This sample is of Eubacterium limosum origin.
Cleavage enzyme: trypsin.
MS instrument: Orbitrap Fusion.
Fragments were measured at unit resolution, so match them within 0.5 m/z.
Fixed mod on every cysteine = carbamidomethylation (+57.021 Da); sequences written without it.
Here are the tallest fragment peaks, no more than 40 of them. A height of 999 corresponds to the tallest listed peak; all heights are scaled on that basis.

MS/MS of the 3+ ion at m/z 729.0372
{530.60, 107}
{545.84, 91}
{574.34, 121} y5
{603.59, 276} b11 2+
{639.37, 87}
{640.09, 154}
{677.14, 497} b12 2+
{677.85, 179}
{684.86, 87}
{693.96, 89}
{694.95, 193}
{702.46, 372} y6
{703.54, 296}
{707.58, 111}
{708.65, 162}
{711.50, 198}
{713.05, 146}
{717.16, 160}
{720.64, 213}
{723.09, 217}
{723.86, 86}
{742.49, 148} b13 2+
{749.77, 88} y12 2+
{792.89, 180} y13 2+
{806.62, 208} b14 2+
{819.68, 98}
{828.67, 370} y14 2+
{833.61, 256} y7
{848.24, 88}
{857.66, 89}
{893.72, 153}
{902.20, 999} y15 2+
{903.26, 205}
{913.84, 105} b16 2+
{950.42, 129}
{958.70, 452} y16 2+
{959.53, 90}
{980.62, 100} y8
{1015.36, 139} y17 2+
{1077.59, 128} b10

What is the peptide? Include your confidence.
GVILFASHDHQFMQTLANR, 99%